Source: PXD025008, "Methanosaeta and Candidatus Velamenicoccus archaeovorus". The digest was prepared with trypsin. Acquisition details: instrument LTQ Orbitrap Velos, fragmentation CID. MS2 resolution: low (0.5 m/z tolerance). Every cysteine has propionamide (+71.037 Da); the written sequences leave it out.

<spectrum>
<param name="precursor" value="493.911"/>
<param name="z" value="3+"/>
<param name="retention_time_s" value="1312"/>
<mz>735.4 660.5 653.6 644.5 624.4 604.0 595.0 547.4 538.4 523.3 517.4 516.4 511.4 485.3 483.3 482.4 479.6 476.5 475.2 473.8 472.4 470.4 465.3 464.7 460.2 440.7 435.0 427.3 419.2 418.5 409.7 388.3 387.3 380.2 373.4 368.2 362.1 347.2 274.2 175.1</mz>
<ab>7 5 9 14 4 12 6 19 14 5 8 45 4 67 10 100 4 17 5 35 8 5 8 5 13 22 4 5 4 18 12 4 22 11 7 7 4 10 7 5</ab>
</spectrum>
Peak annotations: y1 (175.1), y2 (274.2), y3 (387.3), y4 (516.4), y6++ (373.4), b6 (523.3), b8 (735.4), b8++ (368.2), b9++ (418.5), b11++ (547.4), b12++ (604.0), b13++ (653.6), b9-H2O++ (409.7), b10-H2O++ (473.8), b11-H2O++ (538.4), y5 or b13-H2O++ (644.5), y3 13C (388.3), y4 13C (517.4)
Proposed peptide: AAHEGGPDTQELVR
Conf.: 99%
PTMs: none
Matched intensity: 44%
Neutral mass: 1478.711 Da
Order taken from the database: A1-G6, P7-D8